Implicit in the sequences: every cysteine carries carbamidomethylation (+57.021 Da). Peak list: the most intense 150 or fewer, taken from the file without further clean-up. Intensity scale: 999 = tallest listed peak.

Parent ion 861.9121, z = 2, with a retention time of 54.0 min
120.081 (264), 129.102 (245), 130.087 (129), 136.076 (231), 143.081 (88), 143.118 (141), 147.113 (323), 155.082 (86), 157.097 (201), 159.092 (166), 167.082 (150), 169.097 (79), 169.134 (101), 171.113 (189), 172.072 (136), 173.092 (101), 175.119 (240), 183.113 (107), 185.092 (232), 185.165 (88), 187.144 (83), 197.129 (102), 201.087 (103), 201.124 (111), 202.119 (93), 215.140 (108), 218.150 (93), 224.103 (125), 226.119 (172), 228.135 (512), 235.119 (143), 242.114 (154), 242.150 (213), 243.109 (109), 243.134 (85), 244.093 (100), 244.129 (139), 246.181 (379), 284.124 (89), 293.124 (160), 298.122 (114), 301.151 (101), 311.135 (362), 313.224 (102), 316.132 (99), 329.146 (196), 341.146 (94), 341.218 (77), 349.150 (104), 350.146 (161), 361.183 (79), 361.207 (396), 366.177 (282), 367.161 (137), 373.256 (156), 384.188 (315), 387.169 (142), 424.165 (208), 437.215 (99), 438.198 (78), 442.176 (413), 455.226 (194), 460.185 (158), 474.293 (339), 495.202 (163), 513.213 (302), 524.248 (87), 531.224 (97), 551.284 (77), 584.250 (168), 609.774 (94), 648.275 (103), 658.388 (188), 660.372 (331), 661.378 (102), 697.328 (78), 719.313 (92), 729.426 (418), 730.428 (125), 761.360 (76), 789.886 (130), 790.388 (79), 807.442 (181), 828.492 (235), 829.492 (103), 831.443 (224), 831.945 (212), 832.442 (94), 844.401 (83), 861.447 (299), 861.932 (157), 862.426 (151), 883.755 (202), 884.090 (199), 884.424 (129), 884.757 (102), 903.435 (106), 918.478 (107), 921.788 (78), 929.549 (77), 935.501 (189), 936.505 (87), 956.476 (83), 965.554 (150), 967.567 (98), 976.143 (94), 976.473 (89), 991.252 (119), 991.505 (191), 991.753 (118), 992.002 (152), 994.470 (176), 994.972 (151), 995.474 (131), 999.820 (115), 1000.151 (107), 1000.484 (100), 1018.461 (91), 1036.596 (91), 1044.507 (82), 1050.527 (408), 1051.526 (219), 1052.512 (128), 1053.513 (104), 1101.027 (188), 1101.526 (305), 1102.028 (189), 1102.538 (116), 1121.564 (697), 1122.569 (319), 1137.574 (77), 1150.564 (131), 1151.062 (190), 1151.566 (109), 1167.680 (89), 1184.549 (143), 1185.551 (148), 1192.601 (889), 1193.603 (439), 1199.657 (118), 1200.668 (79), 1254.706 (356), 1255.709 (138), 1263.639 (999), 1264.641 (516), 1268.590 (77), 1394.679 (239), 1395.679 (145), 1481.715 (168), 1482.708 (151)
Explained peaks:
147.113  y(1)
246.181  y(2)
361.207  y(3)
474.293  y(4)
660.372  y(5)
807.442  y(6)
935.501  y(7)
1050.527  y(8)
1121.564  y(9)
1192.601  y(10)
1263.639  y(11)
1394.679  y(12)
1481.715  y(13)
789.886  y(14)^2
242.114  b(3)
329.146  b(4)
460.185  b(5)
531.224  b(6)
129.102  y(1)-H2O
130.087  y(1)-NH3
918.478  y(7)-NH3
224.103  b(3)-H2O
311.135  b(4)-H2O
442.176  b(5)-H2O
513.213  b(6)-H2O
584.250  b(7)-H2O
301.151  a(4)
143.081  internal-AA
155.082  internal-GP
157.097  internal-PS-CO
167.082  internal-PS-H2O
185.092  internal-PS
244.093  internal-DQ
298.122  internal-PSM-H2O
316.132  internal-PSM
387.169  internal-PSMA
120.081  immonium F
159.092  immonium W
661.378  y(5) M+1
790.388  y(14)^2 M+1
936.505  y(7) M+1
1051.526  y(8) M+1
1122.569  y(9) M+1
1193.603  y(10) M+1
1264.641  y(11) M+1
1395.679  y(12) M+1
1482.708  y(13) M+1
Match: SGPSMAAADQFWIDVK
Match confidence: 99%
Other contenders: none close
Modifications: none | Molecular formula: C77H115N19O24S | Calculated mass: 1721.8083 Da | Mass error: +0.8 ppm | Explained intensity: 45% | Protein match: Amidohydrolase (abgB, Q0KBN3) | Residues: 236-251 | Organism: Cupriavidus necator | Measured neutral mass: 1721.810 Da | Order not fixed by the main ion series: S1-G2

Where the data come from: Species of origin: Cupriavidus necator H16. Experimental condition: strain: H16 (DSM 428); genome: GCA_000009285.2; material: whole cells; setting: chemostat steady state; medium: minimal medium, ammonium limitation (fructose carbon source); dilution rate: 0.20 per hour. Cleavage enzyme: trypsin. Acquired on Q Exactive HF with HCD.